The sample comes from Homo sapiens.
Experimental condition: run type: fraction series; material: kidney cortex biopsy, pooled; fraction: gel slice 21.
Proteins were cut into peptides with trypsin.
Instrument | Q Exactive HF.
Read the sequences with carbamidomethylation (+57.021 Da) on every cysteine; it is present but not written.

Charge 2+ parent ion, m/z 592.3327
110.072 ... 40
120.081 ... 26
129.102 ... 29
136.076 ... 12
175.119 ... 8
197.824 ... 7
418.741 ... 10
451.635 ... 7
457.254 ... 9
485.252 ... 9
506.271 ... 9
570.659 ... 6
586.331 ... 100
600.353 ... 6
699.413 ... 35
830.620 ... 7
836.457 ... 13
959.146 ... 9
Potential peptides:
1. RTGSLALFYR (90%)
Elemental formula: C54H86N16O14 | Calculated mass: 1182.6509 Da | Precursor error: -0.1 ppm | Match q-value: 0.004 | Species: Homo sapiens | Stretches of unproven order: R1-A6, F8-Y9
Peak assignments:
110.072 ... 40 [n/a]
120.081 ... 26 [Imm-F]
129.102 ... 29 [n/a]
136.076 ... 12 [Imm-Y]
175.119 ... 8 [y1]
197.824 ... 7 [n/a]
418.741 ... 10 [n/a]
451.635 ... 7 [n/a]
457.254 ... 9 [n/a]
485.252 ... 9 [y3]
506.271 ... 9 [n/a]
570.659 ... 6 [n/a]
586.331 ... 100 [b6]
600.353 ... 6 [n/a]
699.413 ... 35 [b7]
830.620 ... 7 [n/a]
836.457 ... 13 [n/a]
959.146 ... 9 [n/a]